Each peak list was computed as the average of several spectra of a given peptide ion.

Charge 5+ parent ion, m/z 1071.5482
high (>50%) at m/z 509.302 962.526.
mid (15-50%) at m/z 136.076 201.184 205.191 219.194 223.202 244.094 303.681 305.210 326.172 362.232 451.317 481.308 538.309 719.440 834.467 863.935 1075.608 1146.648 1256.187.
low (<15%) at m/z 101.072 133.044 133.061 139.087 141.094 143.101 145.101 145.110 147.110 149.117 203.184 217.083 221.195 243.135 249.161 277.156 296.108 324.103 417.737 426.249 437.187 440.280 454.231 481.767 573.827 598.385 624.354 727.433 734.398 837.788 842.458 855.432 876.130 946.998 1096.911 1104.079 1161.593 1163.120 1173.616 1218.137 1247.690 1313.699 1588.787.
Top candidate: [iTRAQ8plex]-GFPIDQLATDSN[Deamidated]YLEVC[Carbamidomethyl]YILLN[Deamidated]GEK[iTRAQ8plex]PTQEQYDEFK[iTRAQ8plex]TTV [60%] or another sequence or form [40%]
Ions assigned:
509.302 b2
962.526 b6
136.076 immonium Y
719.440 b4
834.467 b5
362.232 b1
1075.608 b7
1146.648 b8
305.210 whole tag
481.308 a2
326.172 PID internal
454.231 PIDQ internal
101.072 immonium Q
437.187 C[Carbamidomethyl]YI internal
133.044 immonium C(cam)
1247.690 b9
734.398 N[Deamidated]GEK[iTRAQ8plex] internal

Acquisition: In terms of species, the sample is from Escherichia coli. Note that fragmentation was by HCD.